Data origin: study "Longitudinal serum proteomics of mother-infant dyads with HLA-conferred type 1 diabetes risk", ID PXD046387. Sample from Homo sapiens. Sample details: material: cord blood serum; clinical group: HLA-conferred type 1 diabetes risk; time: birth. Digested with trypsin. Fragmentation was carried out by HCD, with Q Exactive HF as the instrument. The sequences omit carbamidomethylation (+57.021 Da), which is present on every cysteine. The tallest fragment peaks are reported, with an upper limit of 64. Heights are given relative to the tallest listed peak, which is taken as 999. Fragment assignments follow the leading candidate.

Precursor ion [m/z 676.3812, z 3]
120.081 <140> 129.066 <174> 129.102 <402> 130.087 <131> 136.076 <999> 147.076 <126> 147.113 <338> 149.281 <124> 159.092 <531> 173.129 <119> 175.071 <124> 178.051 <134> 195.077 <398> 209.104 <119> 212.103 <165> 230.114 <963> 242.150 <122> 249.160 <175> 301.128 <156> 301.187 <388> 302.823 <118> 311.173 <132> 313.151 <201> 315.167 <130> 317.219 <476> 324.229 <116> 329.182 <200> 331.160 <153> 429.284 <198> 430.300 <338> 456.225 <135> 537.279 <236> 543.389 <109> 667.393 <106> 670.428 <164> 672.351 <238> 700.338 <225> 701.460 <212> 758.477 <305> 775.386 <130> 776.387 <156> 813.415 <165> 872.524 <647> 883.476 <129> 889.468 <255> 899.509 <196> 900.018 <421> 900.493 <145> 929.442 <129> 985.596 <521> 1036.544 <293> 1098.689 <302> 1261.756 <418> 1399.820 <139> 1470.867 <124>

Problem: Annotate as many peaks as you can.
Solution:
* 147.113 = y1+
* 317.219 = y3+
* 430.300 = y4+
* 543.389 = y5+
* 701.460 = y7+
* 758.477 = y8+
* 872.524 = y9+
* 985.596 = y10+
* 1098.689 = y11+
* 1261.756 = y12+
* 899.509 = y17++
* 230.114 = b2+
* 331.160 = b3+
* 929.442 = b8+
* 129.102 = y1-H2O+
* 130.087 = y1-NH3+
* 212.103 = b2-H2O+
* 313.151 = b3-H2O+
* 456.225 = b8-H2O++
* 209.104 = internal AH
* 301.128 = internal HY
* 311.173 = internal QTV-H2O
* 329.182 = internal QTV
* 136.076 = Imm-Y

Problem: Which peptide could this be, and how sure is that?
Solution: TQTVQAHYILNGGTLLGLK, probability 99%

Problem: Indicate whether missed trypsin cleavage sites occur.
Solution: Missed sites: 0.

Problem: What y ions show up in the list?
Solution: y1, y3, y4, y5, y7, y8, y9, y10, y11, y12 and y17.